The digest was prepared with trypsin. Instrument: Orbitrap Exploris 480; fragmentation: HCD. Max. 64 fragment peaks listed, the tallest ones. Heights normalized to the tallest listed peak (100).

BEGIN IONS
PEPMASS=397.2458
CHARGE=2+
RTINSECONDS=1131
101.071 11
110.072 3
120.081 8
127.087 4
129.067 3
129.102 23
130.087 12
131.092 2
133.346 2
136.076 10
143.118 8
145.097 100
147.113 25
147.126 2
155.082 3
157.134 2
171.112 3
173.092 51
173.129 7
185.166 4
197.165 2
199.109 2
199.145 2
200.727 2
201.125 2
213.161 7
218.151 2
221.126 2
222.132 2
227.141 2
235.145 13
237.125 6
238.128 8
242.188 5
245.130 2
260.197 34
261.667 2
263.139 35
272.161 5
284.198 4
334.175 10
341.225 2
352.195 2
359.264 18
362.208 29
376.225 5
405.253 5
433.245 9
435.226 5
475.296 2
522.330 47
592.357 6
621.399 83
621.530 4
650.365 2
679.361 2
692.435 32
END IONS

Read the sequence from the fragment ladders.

At charge 2+, a precursor m/z of 397.2458 gives a neutral mass of 792.477 Da.

y ions, from the C-terminus, starting at water plus a proton (19.018):
y1 147.113: +128.095 = K
y2 260.197: +113.084 = L/I
y3 359.264: +99.067 = V
y4 522.330: +163.066 = Y
y5 621.399: +99.069 = V
y6 692.435: +71.036 = A
Difference between MH+ and the last y ion: 101.05 = T

Starting from a proton (1.007), the b series reads from the N-terminus:
b2 173.092: +172.085 = a gap (could be A + T, in either order)
b3 272.161: +99.069 = V
b4 435.226: +163.065 = Y
Gap between the last b ion and the whole peptide (MH+, less water): 340.25 = an unread stretch

TAVYVLK matches; calculated mass 792.475 Da. The steps do not tell L from I, so the letters chosen there are not shown by the ladders.

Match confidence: 99%
Ion assignments: y1 +K 147.113, y2 +L 260.197, y3 +V 359.264, y4 +Y 522.330, y4^2 261.667, y5 +V 621.399, y6 +A 692.435, b2 +TA 173.092, b3 +V 272.161, b4 +Y 435.226, y1-H2O 129.102, y1-NH3 130.087, y2-H2O 242.188, b2-H2O 155.082, a2 145.097, internal AV-CO 143.118, internal AV 171.112, internal VL-CO 185.166, internal VL 213.161, internal VY-CO 235.145, internal VY 263.139, internal AVY 334.175, internal VYV 362.208, internal YVL 376.225, internal AVYV 433.245, imm. Y 136.076, y1-NH3 isotope 131.092